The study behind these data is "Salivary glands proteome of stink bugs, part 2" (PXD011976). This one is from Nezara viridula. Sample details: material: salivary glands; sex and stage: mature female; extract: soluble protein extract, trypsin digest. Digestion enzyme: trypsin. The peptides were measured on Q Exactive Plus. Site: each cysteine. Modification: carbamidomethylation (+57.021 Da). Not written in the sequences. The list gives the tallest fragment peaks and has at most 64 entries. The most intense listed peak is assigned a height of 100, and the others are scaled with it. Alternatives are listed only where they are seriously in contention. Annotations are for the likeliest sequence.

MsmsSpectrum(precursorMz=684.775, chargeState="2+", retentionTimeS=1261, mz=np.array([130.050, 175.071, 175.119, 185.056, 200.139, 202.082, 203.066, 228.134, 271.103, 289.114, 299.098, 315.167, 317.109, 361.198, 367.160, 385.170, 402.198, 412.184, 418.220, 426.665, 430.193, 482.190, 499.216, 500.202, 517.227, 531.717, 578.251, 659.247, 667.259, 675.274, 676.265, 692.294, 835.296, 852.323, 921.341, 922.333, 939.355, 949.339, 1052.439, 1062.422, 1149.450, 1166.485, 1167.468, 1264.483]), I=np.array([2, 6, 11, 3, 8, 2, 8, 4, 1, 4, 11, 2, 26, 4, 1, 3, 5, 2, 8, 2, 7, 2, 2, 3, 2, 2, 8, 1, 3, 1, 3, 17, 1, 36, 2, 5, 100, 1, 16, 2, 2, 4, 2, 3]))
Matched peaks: 175.119 -> y1 +R, 361.198 -> y2 +W, 418.220 -> y3 +G, 578.251 -> y4 +C, 692.294 -> y5 +N, 852.323 -> y6 +C, 426.665 -> y6²⁺, 939.355 -> y7 +S, 1052.439 -> y8 +L, 1166.485 -> y9 +N, 203.066 -> b2 +DS, 317.109 -> b3 +N, 430.193 -> b4 +L, 517.227 -> b5 +S, 835.296 -> y6-NH3, 921.341 -> y7-H2O, 922.333 -> y7-NH3, 1149.450 -> y9-NH3, 185.056 -> b2-H2O, 299.098 -> b3-H2O, 412.184 -> b4-H2O, 499.216 -> b5-H2O, 500.202 -> b5-NH3, 659.247 -> b6-H2O, 175.071 -> a2, 289.114 -> a3, 402.198 -> a4, 676.265 -> prec-NH3²⁺, 200.139 -> internal NL-CO, 202.082 -> internal SN, 228.134 -> internal NL, 315.167 -> internal SNL
Suggested sequence: DSNLSCNCGWR (confidence 0.99)
Modifications: only the fixed ones; Formula: C53H81N19O20S2; Calculated mass: 1367.5347 Da; Matched intensity: 93%; Bond coverage: 9 of 10; Protein: Peptidase S1 domain-containing protein (NEZAVI_LOCUS15962, A0A9P0HUC2); Order not fixed by the main ion series: D1-S2